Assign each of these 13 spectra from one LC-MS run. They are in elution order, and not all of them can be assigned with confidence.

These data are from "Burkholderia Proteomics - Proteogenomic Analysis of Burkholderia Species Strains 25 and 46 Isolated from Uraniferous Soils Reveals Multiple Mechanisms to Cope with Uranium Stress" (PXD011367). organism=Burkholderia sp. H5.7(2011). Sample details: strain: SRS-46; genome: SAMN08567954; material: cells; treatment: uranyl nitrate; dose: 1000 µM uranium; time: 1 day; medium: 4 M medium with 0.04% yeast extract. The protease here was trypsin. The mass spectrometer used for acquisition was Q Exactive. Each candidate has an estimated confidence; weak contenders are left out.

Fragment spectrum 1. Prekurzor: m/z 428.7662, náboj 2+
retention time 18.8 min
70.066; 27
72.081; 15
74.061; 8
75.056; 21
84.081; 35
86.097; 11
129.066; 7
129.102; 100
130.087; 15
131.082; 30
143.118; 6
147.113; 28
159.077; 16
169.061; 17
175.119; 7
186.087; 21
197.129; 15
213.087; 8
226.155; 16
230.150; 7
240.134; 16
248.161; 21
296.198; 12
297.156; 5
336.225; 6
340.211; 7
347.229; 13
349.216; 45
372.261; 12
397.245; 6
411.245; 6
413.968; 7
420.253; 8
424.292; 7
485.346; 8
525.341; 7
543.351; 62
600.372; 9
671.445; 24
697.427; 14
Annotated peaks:
147.113  y1
248.161  y2
347.229  y3
543.351  y5
671.445  y6
336.225  y6++
186.087  b2
129.102  y1-H2O
130.087  y1-NH3
230.150  y2-H2O
525.341  y5-H2O
169.061  b2-NH3
297.156  b3-NH3
420.253  prec-NH3++
296.198  PVV internal
397.245  PVVT internal
424.292  KPVV internal
70.066  imm P
72.081  imm V
74.061  imm T
84.081  imm K-NH3
Peptide call: GQKPVVTK (0.99)

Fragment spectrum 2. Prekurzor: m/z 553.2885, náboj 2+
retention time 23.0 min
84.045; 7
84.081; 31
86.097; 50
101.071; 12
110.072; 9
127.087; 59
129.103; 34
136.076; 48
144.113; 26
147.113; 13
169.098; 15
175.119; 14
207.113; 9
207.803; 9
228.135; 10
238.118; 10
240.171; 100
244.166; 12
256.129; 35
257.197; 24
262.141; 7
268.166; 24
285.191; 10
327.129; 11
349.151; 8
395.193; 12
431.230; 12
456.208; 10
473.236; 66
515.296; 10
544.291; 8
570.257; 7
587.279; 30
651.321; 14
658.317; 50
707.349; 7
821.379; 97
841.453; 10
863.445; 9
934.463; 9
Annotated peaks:
147.113  y1
262.141  y2
473.236  y4
587.279  y5
658.317  y6
821.379  y7
934.463  y8
285.191  b2
129.103  y1-H2O
456.208  y4-NH3
570.257  y5-NH3
268.166  b2-NH3
431.230  b3-NH3
144.113  a1
257.197  a2
327.129  PND internal
349.151  YAN internal
84.081  imm K-NH3
86.097  imm L/I
136.076  imm Y
Peptide call: K(carb)LYANPNDK (0.80); alternatively (carb)-KLYANPNDK (0.10)

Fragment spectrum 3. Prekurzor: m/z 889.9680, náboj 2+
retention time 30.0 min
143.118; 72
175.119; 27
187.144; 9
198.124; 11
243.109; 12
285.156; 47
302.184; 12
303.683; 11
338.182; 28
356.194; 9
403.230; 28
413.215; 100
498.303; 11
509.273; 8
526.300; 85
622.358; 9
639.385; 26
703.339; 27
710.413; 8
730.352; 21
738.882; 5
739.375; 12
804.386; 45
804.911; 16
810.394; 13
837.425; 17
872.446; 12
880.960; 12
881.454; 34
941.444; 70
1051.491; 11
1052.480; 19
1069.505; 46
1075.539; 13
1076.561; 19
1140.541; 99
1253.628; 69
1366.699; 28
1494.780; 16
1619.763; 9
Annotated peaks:
175.119  y1
403.230  y3
703.339  y6
804.386  y7
941.444  y8
1069.505  y9
1140.541  y10
1253.628  y11
1366.699  y12
1494.780  y13
804.911  y14++
285.156  b2
413.215  b3
526.300  b4
639.385  b5
1051.491  y9-H2O
1052.480  y9-NH3
738.882  y13-H2O++
739.375  y13-NH3++
509.273  b4-NH3
622.358  b5-NH3
143.118  a1
498.303  a4
880.960  prec-H2O++
881.454  prec-NH3++
243.109  NQ internal
356.194  NQL internal
Peptide call: (cam)-LNQLLAQHTGQDVER (0.80)

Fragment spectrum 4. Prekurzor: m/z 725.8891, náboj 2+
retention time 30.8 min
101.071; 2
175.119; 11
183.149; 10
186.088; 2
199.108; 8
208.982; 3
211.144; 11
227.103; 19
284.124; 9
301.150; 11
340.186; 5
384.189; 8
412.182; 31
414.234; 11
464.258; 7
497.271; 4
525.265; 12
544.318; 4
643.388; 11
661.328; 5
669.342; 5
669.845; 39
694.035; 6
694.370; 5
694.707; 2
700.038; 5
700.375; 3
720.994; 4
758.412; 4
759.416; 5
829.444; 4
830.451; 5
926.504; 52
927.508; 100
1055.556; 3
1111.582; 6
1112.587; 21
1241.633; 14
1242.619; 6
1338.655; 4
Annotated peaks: none
Peptide call: no peptide assigned

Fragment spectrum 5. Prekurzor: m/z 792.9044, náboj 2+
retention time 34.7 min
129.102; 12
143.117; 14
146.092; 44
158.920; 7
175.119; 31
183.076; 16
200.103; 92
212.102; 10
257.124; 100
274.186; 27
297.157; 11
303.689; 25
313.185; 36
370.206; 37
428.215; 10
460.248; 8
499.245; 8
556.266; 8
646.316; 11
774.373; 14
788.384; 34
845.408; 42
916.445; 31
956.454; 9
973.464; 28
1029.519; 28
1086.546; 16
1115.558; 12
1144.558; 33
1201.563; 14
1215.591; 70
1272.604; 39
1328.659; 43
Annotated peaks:
175.119  y1
274.186  y2
460.248  y3
646.316  y5
774.373  y6
845.408  y7
973.464  y8
1086.546  y9
1201.563  y10
1272.604  y11
200.103  b2
313.185  b3
499.245  b5
956.454  y8-NH3
183.076  b2-NH3
Peptide call: AQIADLQAQADE(cam)VR (0.70)

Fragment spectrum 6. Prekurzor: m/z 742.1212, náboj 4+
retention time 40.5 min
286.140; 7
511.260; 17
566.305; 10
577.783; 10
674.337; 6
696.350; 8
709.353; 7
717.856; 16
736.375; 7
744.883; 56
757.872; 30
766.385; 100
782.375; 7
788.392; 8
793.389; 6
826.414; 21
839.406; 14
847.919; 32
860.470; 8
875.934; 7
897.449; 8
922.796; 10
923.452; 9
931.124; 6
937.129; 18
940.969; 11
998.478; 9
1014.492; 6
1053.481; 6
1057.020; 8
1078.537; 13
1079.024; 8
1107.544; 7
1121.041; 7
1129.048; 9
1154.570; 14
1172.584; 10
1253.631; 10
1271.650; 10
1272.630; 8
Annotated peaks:
860.470  y7
566.305  y9++
674.337  y11++
511.260  y13+++
847.919  y14++
897.449  y15++
940.969  y16++
1014.492  y17++
1078.537  y19++
1129.048  y20++
937.129  y26+++
709.353  b8
1172.584  b13
1271.650  b14
717.856  b15++
766.385  b16++
1053.481  b21++
931.124  b27+++
757.872  y13-NH3++
839.406  y14-NH3++
1154.570  b13-H2O
577.783  b13-H2O++
1253.631  b14-H2O
286.140  PST internal
Peptide call: GVSGVTAHTGAFSVYPSTDRDGK(carb)ISAWR (0.30)

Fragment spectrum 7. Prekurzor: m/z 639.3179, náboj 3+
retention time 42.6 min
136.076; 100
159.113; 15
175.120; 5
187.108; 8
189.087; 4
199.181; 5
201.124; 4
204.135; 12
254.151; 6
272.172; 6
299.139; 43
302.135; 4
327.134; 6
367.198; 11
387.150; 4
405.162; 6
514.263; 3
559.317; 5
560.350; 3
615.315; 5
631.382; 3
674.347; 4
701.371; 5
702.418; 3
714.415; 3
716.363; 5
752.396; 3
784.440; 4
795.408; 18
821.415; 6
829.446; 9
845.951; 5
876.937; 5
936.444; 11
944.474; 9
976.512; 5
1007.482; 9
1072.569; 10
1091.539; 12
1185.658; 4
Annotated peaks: none
Peptide call: none found

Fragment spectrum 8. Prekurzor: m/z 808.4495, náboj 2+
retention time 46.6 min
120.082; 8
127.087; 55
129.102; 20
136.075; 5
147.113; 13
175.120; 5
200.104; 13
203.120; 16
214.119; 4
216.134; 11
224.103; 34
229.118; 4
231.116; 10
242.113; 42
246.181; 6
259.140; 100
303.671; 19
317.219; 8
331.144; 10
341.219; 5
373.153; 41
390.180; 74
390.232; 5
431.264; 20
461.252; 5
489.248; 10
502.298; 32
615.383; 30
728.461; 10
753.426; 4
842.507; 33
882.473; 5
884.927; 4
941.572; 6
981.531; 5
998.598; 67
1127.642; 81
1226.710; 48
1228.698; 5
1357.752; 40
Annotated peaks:
147.113  y1
246.181  y2
317.219  y3
431.264  y4
502.298  y5
615.383  y6
728.461  y7
842.507  y8
941.572  y9
998.598  y10
1127.642  y11
1226.710  y12
1357.752  y13
259.140  b2
390.180  b3
489.248  b4
129.102  y1-H2O
242.113  b2-NH3
373.153  b3-NH3
461.252  a4
203.120  MV-CO internal
214.119  VN internal
229.118  VE internal
231.116  MV internal
341.219  NIL internal
Peptide call: SK(carb)MVEGVNILANAVK (0.90)

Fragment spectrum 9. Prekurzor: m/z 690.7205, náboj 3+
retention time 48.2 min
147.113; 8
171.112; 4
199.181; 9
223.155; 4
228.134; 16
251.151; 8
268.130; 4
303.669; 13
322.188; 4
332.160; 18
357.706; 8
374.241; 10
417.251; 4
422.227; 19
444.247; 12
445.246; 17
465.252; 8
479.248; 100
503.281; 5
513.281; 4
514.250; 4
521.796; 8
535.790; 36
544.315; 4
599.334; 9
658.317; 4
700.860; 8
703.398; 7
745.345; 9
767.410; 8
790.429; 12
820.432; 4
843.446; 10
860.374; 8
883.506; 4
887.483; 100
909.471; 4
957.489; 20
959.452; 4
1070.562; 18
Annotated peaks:
147.113  y1
374.241  y4
503.281  y5
703.398  y7
790.429  y8
887.483  y9
444.247  y9++
251.151  b2
957.489  b9
479.248  b9++
1070.562  b10
535.790  b10++
223.155  a2
171.112  LG internal
228.134  LGG internal
514.250  PSTVE internal
Peptide call: HILRAAADSLIPSTVELGGK and a sodium ion in place of a proton (+21.982 Da), position not fixed by the fragments (0.40)

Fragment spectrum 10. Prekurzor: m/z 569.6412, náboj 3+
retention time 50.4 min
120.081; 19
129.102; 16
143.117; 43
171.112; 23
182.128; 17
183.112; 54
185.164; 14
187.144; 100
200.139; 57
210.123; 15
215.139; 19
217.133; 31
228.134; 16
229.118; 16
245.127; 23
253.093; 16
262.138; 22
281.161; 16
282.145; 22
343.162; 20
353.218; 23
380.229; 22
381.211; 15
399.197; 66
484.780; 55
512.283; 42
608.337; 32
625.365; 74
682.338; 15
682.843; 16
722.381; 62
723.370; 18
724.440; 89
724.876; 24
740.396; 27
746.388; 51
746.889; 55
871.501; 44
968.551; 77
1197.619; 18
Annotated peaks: none
Peptide call: unidentified

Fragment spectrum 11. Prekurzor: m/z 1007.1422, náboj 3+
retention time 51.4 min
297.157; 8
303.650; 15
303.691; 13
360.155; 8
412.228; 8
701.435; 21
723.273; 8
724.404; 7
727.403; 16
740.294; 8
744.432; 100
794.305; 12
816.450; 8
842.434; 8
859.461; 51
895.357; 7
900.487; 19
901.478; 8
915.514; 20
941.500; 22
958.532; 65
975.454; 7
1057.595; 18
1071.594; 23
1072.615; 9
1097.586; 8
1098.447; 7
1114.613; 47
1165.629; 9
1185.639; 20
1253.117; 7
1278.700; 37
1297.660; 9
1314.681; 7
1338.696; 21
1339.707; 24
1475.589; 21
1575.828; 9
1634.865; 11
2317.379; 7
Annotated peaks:
744.432  y6
859.461  y7
958.532  y8
1057.595  y9
1114.613  y10
1185.639  y11
1314.681  y12
740.294  b7
1098.447  b11
1475.589  b14
727.403  y6-NH3
842.434  y7-NH3
941.500  y8-NH3
1097.586  y10-NH3
1297.660  y12-NH3
723.273  b7-NH3
794.305  b8-NH3
895.357  b9-NH3
360.155  MVE internal
Peptide call: GNYGYNAATGEYVDMVEAGVVDPTK(carb)VTR (0.40)

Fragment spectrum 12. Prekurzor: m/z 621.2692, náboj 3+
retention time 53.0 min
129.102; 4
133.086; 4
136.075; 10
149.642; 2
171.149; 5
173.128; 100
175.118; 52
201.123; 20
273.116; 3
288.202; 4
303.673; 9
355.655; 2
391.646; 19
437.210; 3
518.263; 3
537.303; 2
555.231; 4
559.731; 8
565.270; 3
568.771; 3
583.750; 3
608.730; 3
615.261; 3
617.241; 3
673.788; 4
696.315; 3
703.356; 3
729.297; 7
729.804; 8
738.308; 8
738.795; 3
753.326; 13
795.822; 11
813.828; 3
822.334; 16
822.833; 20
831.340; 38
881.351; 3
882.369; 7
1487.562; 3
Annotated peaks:
175.118  y1
437.210  y3
565.270  y4
696.315  y5
753.326  y6
882.369  y7
617.241  y10++
673.788  y11++
738.308  y12++
795.822  y13++
831.340  y14++
201.123  b2
881.351  b8
273.116  y2-NH3
608.730  y10-NH3++
729.297  y12-H2O++
729.804  y12-NH3++
822.334  y14-H2O++
822.833  y14-NH3++
173.128  a2
615.261  prec-H2O+++
Peptide call: SLADELDVVEGMQFDR plus a calcium ion in place of two protons (+37.947 Da), site not determined (0.90)

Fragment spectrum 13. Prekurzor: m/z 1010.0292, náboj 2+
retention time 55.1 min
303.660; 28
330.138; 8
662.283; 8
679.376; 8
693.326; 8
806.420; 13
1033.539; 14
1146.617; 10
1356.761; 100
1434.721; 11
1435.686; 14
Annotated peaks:
1033.539  y10
1146.617  y11
1356.761  y13
662.283  b6
Peptide call: DPHTPNLPISGIGGISTWR with an M+1 precursor (0.55)